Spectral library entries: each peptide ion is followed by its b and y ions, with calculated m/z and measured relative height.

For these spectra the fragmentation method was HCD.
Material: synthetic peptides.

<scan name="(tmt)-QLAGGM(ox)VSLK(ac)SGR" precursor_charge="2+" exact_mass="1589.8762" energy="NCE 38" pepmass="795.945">
<mz>175.119 232.140 319.172 345.201 358.229 471.313 489.278 542.350 599.371 602.362 656.393 689.394 803.428 902.497 989.529 1049.541 1120.578 1233.662 1416.772</mz>
<intensity>180 90 120 30 1000 550 80 400 100 80 180 140 70 40 60 70 130 80 40</intensity>
<assignment>"y1" "y2" "y3" "y6++" "b1" "b2" "y4" "b3" "b4" "y5" "b5" "y6" "b6" "b7" "b8" "y10" "y11" "y12" "b12"</assignment>
</scan>

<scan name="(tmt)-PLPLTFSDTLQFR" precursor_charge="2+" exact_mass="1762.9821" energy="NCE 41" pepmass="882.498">
<mz>175.119 322.187 327.223 390.206 440.307 450.246 537.360 563.330 650.444 664.378 751.492 779.405 866.437 898.560 1013.505 1100.619 1114.553 1227.637 1324.690 1589.878</mz>
<intensity>670 160 170 30 1000 100 40 130 190 880 220 60 50 40 60 110 60 30 160 70</intensity>
<assignment>"y1" "y2" "b1" "y6++" "b2" "y3" "b3" "y4" "b4" "y5" "b5" "y6" "y7" "b6" "y8" "b8" "y9" "y10" "y11" "b12"</assignment>
</scan>

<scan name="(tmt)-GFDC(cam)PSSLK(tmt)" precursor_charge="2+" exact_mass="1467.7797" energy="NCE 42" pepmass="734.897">
<mz>287.192 376.276 434.260 489.360 549.287 576.392 663.424 709.318 760.477 806.370 893.402 920.507 980.435 1035.534 1093.519 1182.603</mz>
<intensity>280 490 160 160 1000 140 70 180 270 30 60 130 70 20 30 10</intensity>
<assignment>"b1" "y1" "b2" "y2" "b3" "y3" "y4" "b4" "y5" "b5" "b6" "y6" "b7" "y7" "b8" "y8"</assignment>
</scan>

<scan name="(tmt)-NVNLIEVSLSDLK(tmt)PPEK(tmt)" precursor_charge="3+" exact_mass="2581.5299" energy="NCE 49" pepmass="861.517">
<mz>301.689 344.213 376.276 443.282 505.318 557.324 602.371 670.409 699.424 783.493 912.535 1011.604 1098.636</mz>
<intensity>20 860 400 400 120 1000 540 600 710 300 290 70 40</intensity>
<assignment>"y3++" "b1" "y1" "b2" "y2" "b3" "y3" "b4" "y4" "b5" "b6" "b7" "b8"</assignment>
</scan>

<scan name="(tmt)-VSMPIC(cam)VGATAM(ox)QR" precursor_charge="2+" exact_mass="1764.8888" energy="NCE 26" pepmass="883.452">
<mz>175.119 303.178 329.239 416.271 521.250 547.311 610.300 622.298 644.364 675.820 750.356 757.448 849.425 917.479 1009.455 1016.547 1073.568 1122.539 1144.606 1219.592 1245.653 1316.690 1350.633 1437.665 1591.784</mz>
<intensity>210 50 730 390 20 1000 60 30 30 30 180 190 90 150 130 210 60 70 100 720 90 50 110 410 50</intensity>
<assignment>"y1" "y2" "b1" "b2" "y4" "b3" "y11++" "y5" "b4" "y12++" "y7" "b5" "y8" "b6" "y9" "b7" "b8" "y10" "b9" "y11" "b10" "b11" "y12" "y13" "b13"</assignment>
</scan>

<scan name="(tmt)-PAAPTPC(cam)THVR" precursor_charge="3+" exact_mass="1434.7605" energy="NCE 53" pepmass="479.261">
<mz>175.119 206.127 274.187 327.223 398.260 411.246 469.297 512.294 667.398 672.325 769.377</mz>
<intensity>300 10 70 30 1000 50 700 70 10 60 50</intensity>
<assignment>"y1" "y3++" "y2" "b1" "b2" "y3" "b3" "y4" "b5" "y5" "y6"</assignment>
</scan>

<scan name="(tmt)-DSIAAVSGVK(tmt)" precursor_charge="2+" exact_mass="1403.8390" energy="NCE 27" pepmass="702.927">
<mz>345.197 376.276 432.229 475.344 532.366 545.313 616.350 619.398 687.387 718.466 786.456 789.503 860.540 873.488 930.509 973.624 1029.578 1060.656</mz>
<intensity>620 810 370 120 450 630 650 1000 780 510 680 490 600 210 110 90 220 230</intensity>
<assignment>"b1" "y1" "b2" "y2" "y3" "b3" "b4" "y4" "b5" "y5" "b6" "y6" "y7" "b7" "b8" "y8" "b9" "y9"</assignment>
</scan>

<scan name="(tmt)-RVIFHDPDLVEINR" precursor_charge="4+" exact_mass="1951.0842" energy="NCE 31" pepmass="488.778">
<mz>175.119 289.162 294.855 315.682 333.198 365.548 373.250 402.246 403.891 441.585 441.779 478.264 499.293 531.289 547.819 605.333 630.357 661.875 711.409 743.441 745.492 775.930 858.468 955.521 997.578</mz>
<intensity>60 60 20 20 100 20 20 210 520 40 100 30 720 630 20 1000 300 320 40 80 20 20 40 20 30</intensity>
<assignment>"y1" "y2" "b5+++" "y5++" "b6+++" "b7+++" "b4++" "y3" "b8+++" "b9+++" "b5++" "y8++" "b6++" "y4" "b7++" "b8++" "y5" "b9++" "b10++" "y6" "b4" "b11++" "y7" "y8" "b6"</assignment>
</scan>

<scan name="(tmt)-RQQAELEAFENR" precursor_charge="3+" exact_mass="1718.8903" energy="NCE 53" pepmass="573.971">
<mz>175.119 193.639 257.669 283.140 289.162 321.698 357.216 386.271 418.204 421.738 478.280 514.330 542.801 565.273 578.320 636.310 642.388 713.426 765.353 842.468 878.437 955.552 1084.595</mz>
<intensity>740 170 230 30 570 270 140 370 130 1000 180 650 230 100 50 170 80 70 60 180 40 40 70</intensity>
<assignment>"y1" "b1++" "b2++" "y4++" "y2" "b3++" "b4++" "b1" "y3" "b5++" "b6++" "b2" "b7++" "y4" "b8++" "y5" "b3" "b4" "y6" "b5" "y7" "b6" "b7"</assignment>
</scan>

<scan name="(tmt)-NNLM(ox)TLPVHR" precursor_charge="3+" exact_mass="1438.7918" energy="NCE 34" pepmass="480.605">
<mz>175.119 254.653 312.178 344.213 411.246 458.256 508.299 571.340 621.383 718.376 722.431 819.423 869.466</mz>
<intensity>120 110 60 30 50 380 1000 290 60 90 120 100 20</intensity>
<assignment>"y1" "y4++" "y2" "b1" "y3" "b2" "y4" "b3" "y5" "b4" "y6" "b5" "y7"</assignment>
</scan>

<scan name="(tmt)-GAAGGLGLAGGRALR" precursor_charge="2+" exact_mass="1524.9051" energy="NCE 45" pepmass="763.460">
<mz>175.119 287.192 288.203 358.229 359.240 429.266 486.287 543.309 584.343 584.849 629.384 656.393 713.414 826.498 897.536 954.557 1011.578 1167.680 1168.691</mz>
<intensity>1000 760 100 730 240 320 270 560 180 110 100 330 830 340 140 90 130 60 60</intensity>
<assignment>"y1" "b1" "y2" "b2" "y3" "b3" "b4" "b5" "b12++" "y13++" "y6" "b6" "b7" "b8" "b9" "b10" "b11" "b12" "y13"</assignment>
</scan>

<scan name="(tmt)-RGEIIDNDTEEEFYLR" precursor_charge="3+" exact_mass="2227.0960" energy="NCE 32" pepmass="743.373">
<mz>175.119 193.639 286.671 288.203 343.213 399.755 451.266 457.269 514.290 571.804 598.335 622.328 685.419 686.849 727.377 751.370 798.503 815.892 856.420 889.426 913.530 970.957 985.463 1086.510 1142.600 1201.537 1315.580 1430.607 1543.691 1630.776</mz>
<intensity>220 10 200 60 100 110 90 1000 120 690 180 110 80 160 190 150 50 210 260 110 90 50 220 250 50 80 200 70 10 10</intensity>
<assignment>"y1" "b1++" "b3++" "y2" "b4++" "b5++" "y3" "b6++" "b7++" "b8++" "y4" "b9++" "b4" "b10++" "y5" "b11++" "b5" "b12++" "y6" "b13++" "b6" "b14++" "y7" "y8" "b8" "y9" "y10" "y11" "y12" "b12"</assignment>
</scan>

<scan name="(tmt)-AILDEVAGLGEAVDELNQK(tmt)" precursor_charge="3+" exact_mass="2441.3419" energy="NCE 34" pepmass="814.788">
<mz>376.276 414.291 504.334 527.375 618.377 642.402 731.461 771.445 860.504 870.513 941.551 958.494 975.531 998.572 1074.599 1111.656 1145.636 1168.677 1297.720 1331.700</mz>
<intensity>450 110 310 50 640 230 240 750 220 480 410 110 550 1000 310 210 190 50 80 200</intensity>
<assignment>"y1" "b2" "y2" "b3" "y3" "b4" "y4" "b5" "y5" "b6" "b7" "y16++" "y6" "b8" "y7" "b9" "y8" "b10" "b11" "y10"</assignment>
</scan>

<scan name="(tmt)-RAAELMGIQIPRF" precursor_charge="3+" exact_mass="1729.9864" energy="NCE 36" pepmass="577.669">
<mz>166.086 329.198 385.740 419.240 451.260 479.771 532.324 536.313 600.342 657.388 660.383 770.472 773.467 830.488 958.534 961.529 1074.613</mz>
<intensity>500 1000 667 500 333 667 333 500 1000 333 833 167 167 833 333 167 167</intensity>
<assignment>"y1" "b4++" "b5++" "y3" "b6++" "b7++" "y4" "b8++" "b9++" "b4" "y5" "b5" "y6" "y7" "b7" "y8" "y9"</assignment>
</scan>